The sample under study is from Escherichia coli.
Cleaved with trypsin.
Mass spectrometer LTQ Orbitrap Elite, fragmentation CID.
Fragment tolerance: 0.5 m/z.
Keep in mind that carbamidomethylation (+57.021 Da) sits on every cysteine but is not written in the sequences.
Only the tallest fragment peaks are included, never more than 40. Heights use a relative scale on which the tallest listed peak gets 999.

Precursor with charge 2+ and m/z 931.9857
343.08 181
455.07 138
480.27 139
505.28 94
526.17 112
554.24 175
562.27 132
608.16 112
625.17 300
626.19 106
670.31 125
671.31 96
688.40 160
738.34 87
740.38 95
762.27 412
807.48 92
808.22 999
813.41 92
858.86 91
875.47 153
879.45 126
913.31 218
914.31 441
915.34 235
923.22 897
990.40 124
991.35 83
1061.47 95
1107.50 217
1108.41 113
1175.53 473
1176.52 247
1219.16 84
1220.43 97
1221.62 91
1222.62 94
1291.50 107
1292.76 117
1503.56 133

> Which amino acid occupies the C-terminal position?
Lysine [K].

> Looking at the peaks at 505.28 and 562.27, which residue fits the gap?
A gap of 56.99 fits glycine (G), residue mass 57.02.

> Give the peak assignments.
505.28 -> y5+; 562.27 -> y6+; 762.27 -> y8+; 875.47 -> y9+; 990.40 -> y10+; 1061.47 -> y11+; 1175.53 -> y12+; 808.22 -> y16++; 688.40 -> b6+; 670.31 -> b6-H2O+; 923.22 -> prec-H2O++; 991.35 -> y10+ isotope; 1176.52 -> y12+ isotope

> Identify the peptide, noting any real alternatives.
FTPDNINADISLGTLSGK (firm)